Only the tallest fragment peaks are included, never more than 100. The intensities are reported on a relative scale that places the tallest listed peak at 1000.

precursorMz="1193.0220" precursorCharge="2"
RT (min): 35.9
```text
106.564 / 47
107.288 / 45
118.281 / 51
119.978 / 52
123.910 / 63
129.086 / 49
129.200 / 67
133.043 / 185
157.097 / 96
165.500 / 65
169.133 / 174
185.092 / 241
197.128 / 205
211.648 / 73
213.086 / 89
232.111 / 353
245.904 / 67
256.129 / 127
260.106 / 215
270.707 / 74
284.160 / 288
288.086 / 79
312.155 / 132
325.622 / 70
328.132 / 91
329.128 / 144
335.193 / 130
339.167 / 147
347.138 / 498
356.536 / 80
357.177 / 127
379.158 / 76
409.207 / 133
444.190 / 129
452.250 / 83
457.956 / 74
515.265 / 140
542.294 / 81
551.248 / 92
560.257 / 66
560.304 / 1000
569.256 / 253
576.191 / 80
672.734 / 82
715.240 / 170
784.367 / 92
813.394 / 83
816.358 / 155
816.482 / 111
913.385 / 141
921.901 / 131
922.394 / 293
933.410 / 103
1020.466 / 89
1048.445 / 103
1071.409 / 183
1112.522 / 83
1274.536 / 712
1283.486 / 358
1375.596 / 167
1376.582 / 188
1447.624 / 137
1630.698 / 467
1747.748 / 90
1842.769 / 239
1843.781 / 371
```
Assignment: C(cam)VSPVPDPSATPEDEEDPQSTK (prob. 99%)
Elemental formula: C98H153N25O42S; Calculated mass: 2384.0326 Da; Cleavages seen: 11 of 21; Neutral mass: 2384.029 Da
Ions assigned: y5 at 560.304, y11 at 1274.536, b3 at 347.138, y15 at 1630.698, y17 isotope at 1843.781, a2 at 232.111, internal VSP at 284.160, internal PDPSAT at 569.256, internal SP at 185.092, y17 at 1842.769, b2 at 260.106, internal PV at 197.128, a1 at 133.043, internal PV-CO at 169.133, internal PEDEED at 715.240, y12 at 1375.596, b3-H2O at 329.128, y17-NH3++ at 913.385, internal PVPD at 409.207, internal VPD at 312.155, y17++ at 921.901, y3 at 335.193, b4 at 444.190, internal PSAT at 357.177, internal PSA at 256.129, y9 at 1048.445, y8 at 933.410, internal SP-CO at 157.097, internal PD at 213.086, y5-H2O at 542.294

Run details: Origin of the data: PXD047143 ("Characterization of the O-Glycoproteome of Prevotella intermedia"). Sample origin: Prevotella intermedia ATCC 25611 = DSM 20706. Recorded for this sample: strain: ATCC 25611. The sample was digested using trypsin. Acquisition instrument: Orbitrap Fusion Lumos.